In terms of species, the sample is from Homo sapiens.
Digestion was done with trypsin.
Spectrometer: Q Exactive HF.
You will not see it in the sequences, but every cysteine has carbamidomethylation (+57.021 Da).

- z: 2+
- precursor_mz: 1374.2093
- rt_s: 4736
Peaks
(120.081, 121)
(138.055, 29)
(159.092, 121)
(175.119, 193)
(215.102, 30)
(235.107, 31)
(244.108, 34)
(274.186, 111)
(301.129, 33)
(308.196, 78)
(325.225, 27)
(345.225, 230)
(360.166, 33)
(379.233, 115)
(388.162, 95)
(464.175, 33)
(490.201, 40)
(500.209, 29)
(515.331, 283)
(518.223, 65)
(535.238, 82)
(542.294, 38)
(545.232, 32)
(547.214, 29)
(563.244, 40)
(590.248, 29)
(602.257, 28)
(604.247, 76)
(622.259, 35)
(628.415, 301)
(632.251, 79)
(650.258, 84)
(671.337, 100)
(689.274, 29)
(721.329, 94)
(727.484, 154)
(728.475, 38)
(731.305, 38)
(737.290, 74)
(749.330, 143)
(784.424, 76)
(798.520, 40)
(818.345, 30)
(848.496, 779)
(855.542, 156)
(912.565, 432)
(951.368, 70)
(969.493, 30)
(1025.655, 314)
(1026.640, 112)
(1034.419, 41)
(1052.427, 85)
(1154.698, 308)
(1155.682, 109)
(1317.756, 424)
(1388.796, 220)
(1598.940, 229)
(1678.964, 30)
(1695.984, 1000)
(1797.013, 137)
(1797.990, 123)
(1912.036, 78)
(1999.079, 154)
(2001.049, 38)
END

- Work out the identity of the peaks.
  y1 (175.119) | y2 (274.186) | y3 (345.225) | y5 (515.331) | y6 (628.415) | y7 (727.484) | y8 (798.520) | y9 (855.542) | y10 (912.565) | y11 (1025.655) | y12 (1154.698) | y13 (1317.756) | y14 (1388.796) | y16 (1598.940) | y17 (1695.984) | y17^2 (848.496) | y18 (1797.013) | y19 (1912.036) | y20 (1999.079) | b2 (215.102) | b6 (563.244) | b7 (749.330) | b9 (951.368) | b10 (1052.427) | y17-NH3 (1678.964) | b6-H2O (545.232) | b7-H2O (731.305) | b8-H2O (818.345) | b10-H2O (1034.419) | a7 (721.329) | internal-FS (235.107) | internal-GW (244.108) | internal-GGW (301.129) | internal-PPL (308.196) | internal-PPLA (379.233) | internal-SGGW (388.162) | internal-PPLAY (542.294) | internal-PPLAYE (671.337) | F immonium (120.081) | W immonium (159.092)

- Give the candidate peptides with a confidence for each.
  VDFSGGWSDTPPLAYELGGAVLGLAVR [99%]

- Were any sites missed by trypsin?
  Missed cleavages: none.

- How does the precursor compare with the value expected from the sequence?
  The calculated m/z is 1374.2056, so the error is +2.7 ppm.